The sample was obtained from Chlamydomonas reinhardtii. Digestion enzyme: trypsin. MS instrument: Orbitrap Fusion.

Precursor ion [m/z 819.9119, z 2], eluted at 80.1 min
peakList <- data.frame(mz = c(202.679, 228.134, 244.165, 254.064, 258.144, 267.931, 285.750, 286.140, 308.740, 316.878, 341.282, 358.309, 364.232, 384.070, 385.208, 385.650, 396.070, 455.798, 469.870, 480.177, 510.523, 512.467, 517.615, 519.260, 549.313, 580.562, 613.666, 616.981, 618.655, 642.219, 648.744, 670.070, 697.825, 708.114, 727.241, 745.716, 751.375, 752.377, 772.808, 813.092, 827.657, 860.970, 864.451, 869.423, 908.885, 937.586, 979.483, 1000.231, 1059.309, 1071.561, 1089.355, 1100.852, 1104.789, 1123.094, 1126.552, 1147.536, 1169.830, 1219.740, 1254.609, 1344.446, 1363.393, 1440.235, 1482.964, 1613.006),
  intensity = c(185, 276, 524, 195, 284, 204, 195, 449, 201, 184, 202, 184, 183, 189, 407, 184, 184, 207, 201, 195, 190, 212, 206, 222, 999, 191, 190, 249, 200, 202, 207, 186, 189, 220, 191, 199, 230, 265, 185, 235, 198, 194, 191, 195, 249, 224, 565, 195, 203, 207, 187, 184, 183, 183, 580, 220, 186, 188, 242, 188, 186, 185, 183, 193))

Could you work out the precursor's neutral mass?
A neutral mass of 1637.809 Da follows from (m/z − 1.00728) × 2.

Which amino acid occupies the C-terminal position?
It is lysine (K).

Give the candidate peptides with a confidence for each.
#1 GDIVQFDISDPAHPK (very high, 99%)

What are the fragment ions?
m/z 244.165: y2
m/z 258.144: a3
m/z 286.140: b3
m/z 385.208: b4
m/z 549.313: y5
m/z 751.375: y7
m/z 864.451: y8
m/z 979.483: y9
m/z 1126.552: y10
m/z 1254.609: y11

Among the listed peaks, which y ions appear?
y2, y5, y7, y8, y9, y10 and y11.

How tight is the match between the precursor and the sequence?
The calculated m/z comes out at 819.9097, for an error of +2.6 ppm.

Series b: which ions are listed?
b3 and b4.

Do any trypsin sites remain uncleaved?
Zero.